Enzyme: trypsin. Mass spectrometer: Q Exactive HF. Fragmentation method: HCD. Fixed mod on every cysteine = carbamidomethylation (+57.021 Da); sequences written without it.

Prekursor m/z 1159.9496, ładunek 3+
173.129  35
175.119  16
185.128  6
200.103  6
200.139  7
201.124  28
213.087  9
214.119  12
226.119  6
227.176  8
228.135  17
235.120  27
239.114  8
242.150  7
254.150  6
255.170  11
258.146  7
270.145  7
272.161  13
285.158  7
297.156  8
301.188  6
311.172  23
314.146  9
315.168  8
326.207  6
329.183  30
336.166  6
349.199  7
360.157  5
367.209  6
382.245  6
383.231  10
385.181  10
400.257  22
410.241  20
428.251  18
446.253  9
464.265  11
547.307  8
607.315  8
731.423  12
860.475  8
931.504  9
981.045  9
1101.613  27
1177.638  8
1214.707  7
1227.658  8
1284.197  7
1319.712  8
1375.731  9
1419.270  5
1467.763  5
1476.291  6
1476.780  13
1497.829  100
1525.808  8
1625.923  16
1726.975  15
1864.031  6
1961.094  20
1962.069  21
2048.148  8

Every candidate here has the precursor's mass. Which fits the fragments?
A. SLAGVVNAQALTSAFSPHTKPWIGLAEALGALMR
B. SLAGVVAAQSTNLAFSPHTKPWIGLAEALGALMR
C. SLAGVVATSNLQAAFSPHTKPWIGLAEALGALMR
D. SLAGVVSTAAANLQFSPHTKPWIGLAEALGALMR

A (SLAGVVNAQALTSAFSPHTKPWIGLAEALGALMR).

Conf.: confident, 99%
Peak labels:
mz,ion
173.129,a2
175.119,y1
185.128,LA internal
200.103,AQ internal
201.124,b2
214.119,VN internal
228.135,AGV internal
235.120,PH internal
239.114,HT internal
242.150,LAG internal
254.150,b3-H2O
272.161,b3
285.158,VNA internal
301.188,a4
311.172,b4-H2O
314.146,NAQ internal
329.183,b4
336.166,PHT internal
349.199,HTK-H2O internal
367.209,HTK internal
385.181,NAQA internal
400.257,a5
410.241,b5-H2O
428.251,b5
464.265,PHTK internal
547.307,y5
731.423,y7
860.475,y8
931.504,y9
981.045,y18++
1101.613,y11
1214.707,y12
1227.658,y23++
1284.197,y24++
1319.712,y25++
1419.270,y27++
1467.763,y28-NH3++
1476.291,y28++
1476.780,y28++ isotope
1497.829,y14
1525.808,y29++
1625.923,y15
1726.975,y16
1864.031,y17
1961.094,y18